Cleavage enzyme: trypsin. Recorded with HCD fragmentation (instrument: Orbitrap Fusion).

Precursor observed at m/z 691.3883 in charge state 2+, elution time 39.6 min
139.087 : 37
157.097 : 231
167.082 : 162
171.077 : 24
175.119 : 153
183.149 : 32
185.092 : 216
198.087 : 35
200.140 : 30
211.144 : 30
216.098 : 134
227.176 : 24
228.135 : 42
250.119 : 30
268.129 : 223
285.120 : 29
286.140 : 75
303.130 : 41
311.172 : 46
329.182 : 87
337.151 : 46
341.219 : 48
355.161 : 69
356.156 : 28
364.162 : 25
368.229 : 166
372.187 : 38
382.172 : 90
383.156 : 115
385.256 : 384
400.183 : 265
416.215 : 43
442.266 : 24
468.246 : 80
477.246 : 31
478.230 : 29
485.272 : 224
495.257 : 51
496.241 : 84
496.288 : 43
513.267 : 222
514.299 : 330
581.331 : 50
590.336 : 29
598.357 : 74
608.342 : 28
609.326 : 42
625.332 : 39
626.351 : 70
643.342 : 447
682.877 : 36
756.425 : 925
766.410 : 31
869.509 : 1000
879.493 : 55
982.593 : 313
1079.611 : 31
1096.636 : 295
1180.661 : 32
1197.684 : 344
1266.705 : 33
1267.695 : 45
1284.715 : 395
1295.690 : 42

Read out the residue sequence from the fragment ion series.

Neutral mass 1380.762 Da (precursor m/z 691.3883, 2+).

y series, C-terminal end first, starting from the mass of water plus a proton (19.018):
y1 175.119: +156.101 = R
y3 385.256: +210.137 = a gap that may be L/I + P (this step gives no order)
y4 514.299: +129.043 = E
y5 643.342: +129.043 = E
y6 756.425: +113.083 = L/I
y7 869.509: +113.084 = L/I
y8 982.593: +113.084 = L/I
y9 1096.636: +114.043 = N
y10 1197.684: +101.048 = T
y11 1284.715: +87.031 = S
Last y -> MH+ (whole peptide): 97.05 = P

b ions in order from the N-terminus, measured from a proton (1.007):
b2 185.092: +184.085 = a gap that may be P + S (this step gives no order)
b3 286.140: +101.048 = T
b4 400.183: +114.043 = N
b5 513.267: +113.084 = L/I
b6 626.351: +113.084 = L/I

From these steps alone: PSTNLLLEE<210.137>R. Each L may be isoleucine.

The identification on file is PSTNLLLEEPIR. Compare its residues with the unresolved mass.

210.137: PI, 210.137 by calculation
The whole peptide comes to 1380.761 Da, against 1380.762 measured.

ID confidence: 99%
Ion assignments: 175.119 is y1 +R, 385.256 is y3 +PI, 514.299 is y4 +E, 643.342 is y5 +E, 756.425 is y6 +L, 869.509 is y7 +L, 982.593 is y8 +L, 1096.636 is y9 +N, 1197.684 is y10 +T, 1284.715 is y11 +S, 185.092 is b2 +PS, 286.140 is b3 +T, 400.183 is b4 +N, 513.267 is b5 +L, 626.351 is b6 +L, 368.229 is y3-NH3, 496.288 is y4-H2O, 625.332 is y5-H2O, 1079.611 is y9-NH3, 1180.661 is y10-NH3, 590.336 is y10-H2O 2+, 1266.705 is y11-H2O, 1267.695 is y11-NH3, 167.082 is b2-H2O, 268.129 is b3-H2O, 382.172 is b4-H2O, 383.156 is b4-NH3, 495.257 is b5-H2O, 496.241 is b5-NH3, 608.342 is b6-H2O, 609.326 is b6-NH3, 157.097 is a2, 372.187 is a4, 485.272 is a5, 598.357 is a6, 682.877 is prec-NH3 2+, 183.149 is internal PI-CO, 198.087 is internal TN-H2O, 200.140 is internal NL-CO, 211.144 is internal PI, 216.098 is internal TN, 227.176 is internal LL, 228.135 is internal NL, 285.120 is internal STN-H2O, 303.130 is internal STN, 311.172 is internal TNL-H2O, 329.182 is internal TNL, 341.219 is internal NLL, 416.215 is internal STNL, 442.266 is internal TNLL